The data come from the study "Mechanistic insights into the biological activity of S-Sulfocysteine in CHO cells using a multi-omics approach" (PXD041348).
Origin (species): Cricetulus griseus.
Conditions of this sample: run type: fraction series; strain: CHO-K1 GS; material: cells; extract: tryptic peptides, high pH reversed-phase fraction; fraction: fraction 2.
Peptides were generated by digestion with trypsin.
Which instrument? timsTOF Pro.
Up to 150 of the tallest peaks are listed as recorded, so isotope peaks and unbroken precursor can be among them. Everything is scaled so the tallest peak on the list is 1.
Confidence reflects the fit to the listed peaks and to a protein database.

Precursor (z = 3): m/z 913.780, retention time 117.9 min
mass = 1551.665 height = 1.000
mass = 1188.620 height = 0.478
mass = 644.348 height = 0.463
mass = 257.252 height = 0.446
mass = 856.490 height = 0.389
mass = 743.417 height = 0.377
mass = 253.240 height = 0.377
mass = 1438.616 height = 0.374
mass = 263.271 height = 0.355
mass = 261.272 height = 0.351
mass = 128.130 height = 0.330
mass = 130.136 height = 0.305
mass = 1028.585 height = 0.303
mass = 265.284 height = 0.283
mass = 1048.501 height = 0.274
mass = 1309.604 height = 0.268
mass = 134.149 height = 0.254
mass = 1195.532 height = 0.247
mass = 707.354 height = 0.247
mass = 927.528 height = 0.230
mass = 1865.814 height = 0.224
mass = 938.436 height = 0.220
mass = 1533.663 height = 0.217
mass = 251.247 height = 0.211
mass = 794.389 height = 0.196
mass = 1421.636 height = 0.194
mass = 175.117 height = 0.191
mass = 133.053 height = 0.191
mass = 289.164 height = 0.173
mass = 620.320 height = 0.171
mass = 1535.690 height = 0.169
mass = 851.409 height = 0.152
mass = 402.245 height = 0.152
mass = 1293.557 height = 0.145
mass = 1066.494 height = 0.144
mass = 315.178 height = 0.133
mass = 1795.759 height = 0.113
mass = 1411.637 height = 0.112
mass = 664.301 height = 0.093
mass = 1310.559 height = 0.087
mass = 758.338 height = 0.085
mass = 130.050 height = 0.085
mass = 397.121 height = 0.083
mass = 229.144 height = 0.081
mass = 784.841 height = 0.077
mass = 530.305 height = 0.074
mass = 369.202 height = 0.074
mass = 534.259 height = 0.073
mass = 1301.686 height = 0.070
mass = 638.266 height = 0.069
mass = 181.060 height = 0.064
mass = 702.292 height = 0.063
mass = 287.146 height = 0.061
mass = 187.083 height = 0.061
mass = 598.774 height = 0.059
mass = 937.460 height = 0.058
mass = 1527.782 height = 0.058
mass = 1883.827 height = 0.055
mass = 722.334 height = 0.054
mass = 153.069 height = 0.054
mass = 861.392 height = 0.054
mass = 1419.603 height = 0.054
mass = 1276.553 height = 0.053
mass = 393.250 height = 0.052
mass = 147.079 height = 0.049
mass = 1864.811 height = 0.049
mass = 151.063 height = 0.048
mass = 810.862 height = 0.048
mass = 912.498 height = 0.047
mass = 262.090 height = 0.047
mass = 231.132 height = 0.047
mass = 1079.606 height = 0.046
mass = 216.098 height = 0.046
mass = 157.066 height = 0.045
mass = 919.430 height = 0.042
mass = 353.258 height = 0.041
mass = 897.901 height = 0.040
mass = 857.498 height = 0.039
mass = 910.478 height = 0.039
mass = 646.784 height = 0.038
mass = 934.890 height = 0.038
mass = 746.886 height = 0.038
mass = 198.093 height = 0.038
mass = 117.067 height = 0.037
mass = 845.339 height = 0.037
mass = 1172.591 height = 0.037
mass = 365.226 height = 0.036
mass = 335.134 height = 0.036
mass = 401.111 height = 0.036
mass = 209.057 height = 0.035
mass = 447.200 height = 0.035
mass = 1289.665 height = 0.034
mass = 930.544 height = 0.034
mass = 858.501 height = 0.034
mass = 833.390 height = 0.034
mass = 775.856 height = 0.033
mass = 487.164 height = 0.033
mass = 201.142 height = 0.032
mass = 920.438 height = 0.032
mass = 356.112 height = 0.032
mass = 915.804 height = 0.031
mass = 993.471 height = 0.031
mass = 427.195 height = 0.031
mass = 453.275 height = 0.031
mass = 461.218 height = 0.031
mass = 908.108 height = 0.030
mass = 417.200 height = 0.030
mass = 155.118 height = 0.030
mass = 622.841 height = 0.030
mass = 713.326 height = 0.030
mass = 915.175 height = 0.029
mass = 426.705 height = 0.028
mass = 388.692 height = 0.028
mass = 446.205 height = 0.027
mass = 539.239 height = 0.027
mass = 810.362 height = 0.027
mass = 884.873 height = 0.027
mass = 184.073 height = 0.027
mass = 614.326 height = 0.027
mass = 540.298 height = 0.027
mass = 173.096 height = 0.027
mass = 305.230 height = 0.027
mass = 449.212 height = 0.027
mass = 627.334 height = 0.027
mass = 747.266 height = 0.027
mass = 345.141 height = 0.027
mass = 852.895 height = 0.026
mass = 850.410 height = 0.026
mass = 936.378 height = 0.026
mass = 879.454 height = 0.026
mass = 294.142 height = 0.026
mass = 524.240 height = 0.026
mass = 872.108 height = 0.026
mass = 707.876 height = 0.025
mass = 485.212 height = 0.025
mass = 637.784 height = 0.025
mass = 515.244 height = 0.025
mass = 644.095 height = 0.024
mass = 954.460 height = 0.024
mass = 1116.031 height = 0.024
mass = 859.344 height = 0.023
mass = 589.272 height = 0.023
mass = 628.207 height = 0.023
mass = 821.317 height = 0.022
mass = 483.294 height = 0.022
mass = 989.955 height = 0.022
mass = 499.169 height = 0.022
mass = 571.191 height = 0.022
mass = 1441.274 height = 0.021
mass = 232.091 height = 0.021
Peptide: (+304.21)-EGESSGSQEDQLC(+57.02)TALVNQLNR - confident, 99%
Modified residues: a TMTpro tag on the N-terminus and carbamidomethylation on C13 | Calculated monoisotopic mass: 2738.3102 Da | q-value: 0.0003 | Order not shown by the fragments: E1-E3
Identified fragments:
175.117 → y_1
289.164 → y_2
402.245 → y_3
530.305 → y_4
644.348 → y_5
743.417 → y_6
856.490 → y_7
927.528 → y_8
1028.585 → y_9
1188.620 → y_10
1301.686 → y_11
620.320 → b_3
707.354 → b_4
794.389 → b_5
851.409 → b_6
938.436 → b_7
1066.494 → b_8
1195.532 → b_9
1310.559 → b_10
1438.616 → b_11
1883.827 → b_15
1527.782 → y_13-NH3
1116.031 → y_20-H2O(2+)
833.390 → b_6-H2O
1048.501 → b_8-H2O
1293.557 → b_10-NH3
1795.759 → b_14-NH3
1865.814 → b_15-H2O
908.108 → prec-NH3(3+)
216.098 → int. SQ
232.091 → int. SSG
345.141 → int. SQE
446.205 → int. LC(+57.02)TA
128.130 → tag reporter
130.136 → tag reporter
134.149 → tag reporter
857.498 → y_7 isotope
858.501 → y_7 2nd isotope